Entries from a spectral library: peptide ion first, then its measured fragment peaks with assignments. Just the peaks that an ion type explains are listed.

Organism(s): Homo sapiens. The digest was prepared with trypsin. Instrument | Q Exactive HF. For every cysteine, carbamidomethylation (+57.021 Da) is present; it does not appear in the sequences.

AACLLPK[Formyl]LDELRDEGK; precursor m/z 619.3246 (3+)
129.102 | 27 y1-H2O
130.086 | 10 y1-NH3
133.043 | 41 Imm-C(cam)
143.081 | 12 b2
147.113 | 15 y1
187.108 | 7 y2-NH3
204.134 | 15 y2
226.155 | 14 internal PK[Formyl]-CO
232.076 | 7 internal AC
246.127 | 39 internal CL-CO
254.150 | 29 internal PK[Formyl]
274.122 | 30 internal CL
275.120 | 8 a3
303.112 | 44 b3
315.166 | 8 y3-H2O
333.177 | 7 y3
345.159 | 9 internal ACL
367.234 | 15 internal LPK[Formyl]
387.207 | 14 internal CLL
416.196 | 12 b4
482.261 | 9 internal PK[Formyl]LD
604.303 | 5 y5
655.341 | 7 y11-H2O^2
664.345 | 100 y11^2
717.384 | 7 y6
720.889 | 30 y12^2
846.430 | 10 y7
1074.542 | 26 y9
1230.630 | 9 y10
1327.686 | 26 y11
Conf.: strong

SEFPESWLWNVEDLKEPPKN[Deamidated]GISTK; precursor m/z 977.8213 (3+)
217.082 | 100 b2
217.134 | 5 internal FP-CO
227.102 | 30 internal PE
245.129 | 6 internal FP
274.119 | 5 internal SW
296.122 | 8 internal PES-H2O
314.134 | 23 internal PES
323.207 | 9 internal PPK
335.191 | 9 y3
364.150 | 18 b3
374.171 | 9 internal EFP
387.201 | 6 internal SWL
438.231 | 7 internal PPKN[Deamidated]
461.202 | 6 b4
471.764 | 8 y9^2
500.214 | 9 internal PESW
505.298 | 51 y5
613.295 | 10 internal PESWL
620.324 | 35 y6
656.874 | 5 y12^2
799.373 | 7 internal PESWLW
845.472 | 6 y8
856.770 | 10 y22^3
885.464 | 10 y16^2
905.789 | 6 y23^3
924.513 | 12 y9-H2O
942.523 | 81 y9
970.000 | 6 y17-NH3^2
1035.055 | 12 y18^2
1035.548 | 18 y18^2 isotope
1053.552 | 11 y10-H2O
1071.565 | 12 y10
1128.089 | 8 y19^2
1128.586 | 13 y19^2 isotope
1171.616 | 15 y20^2
1199.657 | 9 y11
1236.118 | 6 y21^2
1284.651 | 27 y22^2
1312.750 | 10 y12
1427.765 | 5 y13
1556.812 | 7 y14
Conf.: very strong